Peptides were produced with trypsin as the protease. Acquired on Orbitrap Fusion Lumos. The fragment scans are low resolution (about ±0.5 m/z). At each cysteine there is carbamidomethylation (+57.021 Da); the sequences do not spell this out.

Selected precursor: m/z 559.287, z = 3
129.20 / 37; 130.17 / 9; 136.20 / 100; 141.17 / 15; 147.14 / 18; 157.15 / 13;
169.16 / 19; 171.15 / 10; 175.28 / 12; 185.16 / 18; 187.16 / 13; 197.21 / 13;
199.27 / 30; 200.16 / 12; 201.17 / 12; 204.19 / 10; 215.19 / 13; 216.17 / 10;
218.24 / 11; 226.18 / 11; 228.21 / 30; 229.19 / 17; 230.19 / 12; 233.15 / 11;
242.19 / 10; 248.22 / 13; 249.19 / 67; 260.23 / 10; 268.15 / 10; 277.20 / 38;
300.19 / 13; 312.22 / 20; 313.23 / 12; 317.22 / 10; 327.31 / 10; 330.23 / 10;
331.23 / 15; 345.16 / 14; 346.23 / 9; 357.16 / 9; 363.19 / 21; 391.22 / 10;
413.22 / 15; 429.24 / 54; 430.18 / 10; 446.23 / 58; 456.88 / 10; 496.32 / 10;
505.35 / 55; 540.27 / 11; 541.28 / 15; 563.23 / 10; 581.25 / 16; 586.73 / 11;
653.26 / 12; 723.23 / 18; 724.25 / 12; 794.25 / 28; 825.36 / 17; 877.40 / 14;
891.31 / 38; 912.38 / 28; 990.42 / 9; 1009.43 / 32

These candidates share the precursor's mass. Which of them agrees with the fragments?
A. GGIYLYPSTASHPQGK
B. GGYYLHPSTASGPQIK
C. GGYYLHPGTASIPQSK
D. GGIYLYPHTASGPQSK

Answer: A (GGIYLYPSTASHPQGK). b and y ions matched in the spectrum: 16 for A, 4 for B, 4 for C and 10 for D.

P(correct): 99%
Explained peaks: 136.20: Y immonium | 505.35: y10²⁺ | 429.24: y4 | 1009.43: y10 | 228.21: b3 | 912.38: y9 | 147.14: y1 | 825.36: y8 | 413.22: y8²⁺ | 215.19: y4²⁺ | 653.26: y6 | 586.73: y11²⁺ | 391.22: b4 | 204.19: y2 | 456.88: y9²⁺ | 430.18: y4 M+1 | 327.31: y6²⁺